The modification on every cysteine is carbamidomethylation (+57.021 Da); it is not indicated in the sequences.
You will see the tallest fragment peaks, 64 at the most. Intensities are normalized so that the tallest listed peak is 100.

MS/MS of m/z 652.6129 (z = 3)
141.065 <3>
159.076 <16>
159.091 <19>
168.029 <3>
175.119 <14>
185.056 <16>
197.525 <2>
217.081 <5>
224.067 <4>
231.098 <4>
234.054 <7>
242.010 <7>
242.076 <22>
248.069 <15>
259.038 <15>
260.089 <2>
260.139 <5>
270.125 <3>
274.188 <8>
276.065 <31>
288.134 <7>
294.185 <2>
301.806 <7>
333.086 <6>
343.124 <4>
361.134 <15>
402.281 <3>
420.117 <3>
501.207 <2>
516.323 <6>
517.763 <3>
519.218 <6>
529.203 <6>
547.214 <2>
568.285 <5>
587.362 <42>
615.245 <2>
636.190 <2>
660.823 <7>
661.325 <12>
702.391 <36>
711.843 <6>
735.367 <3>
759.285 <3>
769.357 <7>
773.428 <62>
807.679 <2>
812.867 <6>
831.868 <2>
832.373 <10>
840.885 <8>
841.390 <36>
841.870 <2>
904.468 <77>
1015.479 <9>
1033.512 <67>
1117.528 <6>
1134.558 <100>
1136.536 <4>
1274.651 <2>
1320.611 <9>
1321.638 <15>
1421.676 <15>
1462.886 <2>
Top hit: DCGSDTWTEMADANKVR, 99%
Mods: only the fixed ones
Elemental formula: C78H122N24O31S2
Precursor mass error: +1.0 ppm
Cleavages seen: 15 of 16
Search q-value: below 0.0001
Protein match: Uncharacterized protein (SMACR_01474, A0A8S8ZUC3)
Protein's organism: Sordaria macrospora
Neutral mass: 1954.817 Da
Order not fixed by the main ion series: D1-C2
Annotation: 159.091 Imm-W; 175.119 y1; 217.081 DT internal; 231.098 TE internal; 242.076 GSD-H2O internal; 248.069 a2; 260.089 GSD internal; 260.139 TW-CO internal; 270.125 TW-H2O internal; 274.188 y2; 276.065 b2; 288.134 TW internal; 294.185 y5++; 333.086 b3; 361.134 GSDT internal; 402.281 y3; 420.117 b4; 516.323 y4; 587.362 y5; 636.190 b6; 660.823 y11++; 702.391 y6; 773.428 y7; 831.868 y15-H2O++; 832.373 y15-NH3++; 840.885 y15++; 904.468 y8; 1033.512 y9; 1117.528 y10-NH3; 1134.558 y10; 1421.676 y12

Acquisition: The origin of the sample is Sordaria macrospora. The protease here was trypsin.